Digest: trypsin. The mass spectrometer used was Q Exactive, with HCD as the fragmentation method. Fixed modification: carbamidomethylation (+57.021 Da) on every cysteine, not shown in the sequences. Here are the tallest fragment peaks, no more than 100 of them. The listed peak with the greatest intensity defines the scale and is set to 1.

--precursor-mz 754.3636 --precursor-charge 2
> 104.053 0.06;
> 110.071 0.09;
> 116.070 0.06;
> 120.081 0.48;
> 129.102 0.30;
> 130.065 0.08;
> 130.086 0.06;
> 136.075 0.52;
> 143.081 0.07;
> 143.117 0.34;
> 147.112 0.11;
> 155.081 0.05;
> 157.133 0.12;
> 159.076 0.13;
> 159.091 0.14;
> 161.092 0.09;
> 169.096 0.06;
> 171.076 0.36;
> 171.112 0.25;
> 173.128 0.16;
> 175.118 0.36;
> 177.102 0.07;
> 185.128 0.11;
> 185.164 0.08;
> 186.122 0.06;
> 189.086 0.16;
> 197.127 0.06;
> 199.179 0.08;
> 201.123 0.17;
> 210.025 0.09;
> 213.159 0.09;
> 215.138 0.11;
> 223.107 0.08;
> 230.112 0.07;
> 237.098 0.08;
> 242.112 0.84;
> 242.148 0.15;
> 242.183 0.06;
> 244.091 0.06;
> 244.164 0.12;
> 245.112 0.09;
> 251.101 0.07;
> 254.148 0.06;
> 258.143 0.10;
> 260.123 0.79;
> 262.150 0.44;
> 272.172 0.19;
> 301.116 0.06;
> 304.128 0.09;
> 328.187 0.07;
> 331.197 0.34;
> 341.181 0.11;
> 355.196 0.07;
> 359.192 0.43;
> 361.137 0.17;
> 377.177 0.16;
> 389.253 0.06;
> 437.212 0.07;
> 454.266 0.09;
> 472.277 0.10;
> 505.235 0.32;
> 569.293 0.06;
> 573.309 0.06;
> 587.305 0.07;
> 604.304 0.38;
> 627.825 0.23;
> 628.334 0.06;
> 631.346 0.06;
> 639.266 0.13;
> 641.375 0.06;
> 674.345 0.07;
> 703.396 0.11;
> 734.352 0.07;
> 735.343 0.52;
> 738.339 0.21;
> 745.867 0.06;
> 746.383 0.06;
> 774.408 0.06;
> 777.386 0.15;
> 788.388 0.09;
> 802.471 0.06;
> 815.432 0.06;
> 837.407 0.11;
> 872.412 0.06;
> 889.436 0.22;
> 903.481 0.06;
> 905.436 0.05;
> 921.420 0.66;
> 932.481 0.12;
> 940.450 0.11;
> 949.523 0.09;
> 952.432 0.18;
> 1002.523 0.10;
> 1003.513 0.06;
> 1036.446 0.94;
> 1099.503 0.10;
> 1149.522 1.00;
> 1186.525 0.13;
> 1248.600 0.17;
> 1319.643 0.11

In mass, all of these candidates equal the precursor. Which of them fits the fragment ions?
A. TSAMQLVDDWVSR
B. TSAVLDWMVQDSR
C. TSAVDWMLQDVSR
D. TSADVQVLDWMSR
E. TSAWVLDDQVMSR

B

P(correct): 99%
Fragment ions:
175.118  y1
262.150  y2
377.177  y3
505.235  y4
604.304  y5
735.343  y6
921.420  y7
1036.446  y8
1149.522  y9
1248.600  y10
1319.643  y11
189.086  b2
260.123  b3
359.192  b4
472.277  b5
587.305  b6
171.076  b2-H2O
242.112  b3-H2O
341.181  b4-H2O
454.266  b5-H2O
569.293  b6-H2O
161.092  a2
331.197  a4
143.117  internal-AV-CO
159.076  internal-SA
171.112  internal-AV
185.164  internal-VL-CO
213.159  internal-VL
244.091  internal-QD
258.143  internal-SAV
328.187  internal-VLD
104.053  immonium M
159.091  immonium W